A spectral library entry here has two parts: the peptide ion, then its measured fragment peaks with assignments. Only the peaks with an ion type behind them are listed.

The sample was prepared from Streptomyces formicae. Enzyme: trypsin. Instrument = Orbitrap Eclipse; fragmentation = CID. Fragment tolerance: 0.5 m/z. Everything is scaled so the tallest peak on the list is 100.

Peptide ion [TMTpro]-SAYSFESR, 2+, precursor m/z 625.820
245.11   4 = y2-NH3+
262.13   42 = y2+
392.21   7 = b1+
463.32   8 = b2+
598.36   4 = a3+
616.81   33 = p-H2O++
695.48   4 = b4-H2O+
713.42   11 = b4+
788.38   7 = y6+
859.46   9 = y7+
860.48   14 = b5+
961.48   4 = a6+
989.53   100 = b6+
990.53   8 = b6+ M+1
1076.49   11 = b7+
Reliability: very high

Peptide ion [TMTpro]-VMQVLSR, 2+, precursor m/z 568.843
245.06   13 = y2-NH3+
376.31   13 = a1+
404.34   49 = b1+
535.31   15 = b2+
559.75   100 = p-H2O++
602.42   10 = y5+
663.28   35 = b3+
733.48   71 = y6+
744.42   31 = b4-H2O+
762.42   57 = b4+
763.34   11 = b4+ M+1
875.52   59 = b5+
962.53   38 = b6+
Reliability: very high